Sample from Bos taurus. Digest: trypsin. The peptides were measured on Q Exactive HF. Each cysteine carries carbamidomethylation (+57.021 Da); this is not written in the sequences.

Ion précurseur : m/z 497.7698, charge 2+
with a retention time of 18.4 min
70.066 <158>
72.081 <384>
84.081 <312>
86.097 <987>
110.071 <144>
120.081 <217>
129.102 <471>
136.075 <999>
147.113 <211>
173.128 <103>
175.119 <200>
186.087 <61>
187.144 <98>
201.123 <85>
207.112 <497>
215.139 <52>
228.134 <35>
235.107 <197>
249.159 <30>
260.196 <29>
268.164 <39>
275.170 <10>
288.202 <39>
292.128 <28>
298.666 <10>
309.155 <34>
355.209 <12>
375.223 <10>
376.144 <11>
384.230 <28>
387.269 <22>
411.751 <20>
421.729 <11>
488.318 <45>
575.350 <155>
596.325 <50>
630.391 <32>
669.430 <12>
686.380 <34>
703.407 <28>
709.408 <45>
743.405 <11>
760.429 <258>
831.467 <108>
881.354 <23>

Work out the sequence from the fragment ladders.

The neutral mass is 993.525 Da for the 2+ precursor at m/z 497.7698.

y fragments, read from the C-terminus, starting with one water and one proton (19.018):
y1 175.119: +156.101 = R
y2 288.202: +113.083 = L/I
y3 387.269: +99.067 = V
y4 488.318: +101.049 = T
y5 575.350: +87.032 = S
y6 703.407: +128.057 = Q
y7 760.429: +57.022 = G
y8 831.467: +71.038 = A
Remainder from the last y ion to MH+: 163.07 = Y

Reading the b ions from the N-terminus, with a proton (1.007) as the start:
b2 235.107: +234.100 = a gap, perhaps A + Y, or F + S, or H + P
b3 292.128: +57.021 = G

It matches YAGQSTVLR, which is 993.524 Da by calculation. The masses do not tell L from I, so that choice is not read from the ladders.

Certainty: 99%
Peak labels: 72.081 immonium V, 86.097 immonium L/I, 136.075 immonium Y, 173.128 TV-CO internal, 175.119 y1+, 186.087 GQ internal, 201.123 TV internal, 207.112 a2+, 235.107 b2+, 288.202 y2+, 292.128 b3+, 387.269 y3+, 488.318 y4+, 575.350 y5+, 686.380 y6-NH3+, 703.407 y6+, 743.405 y7-NH3+, 760.429 y7+, 831.467 y8+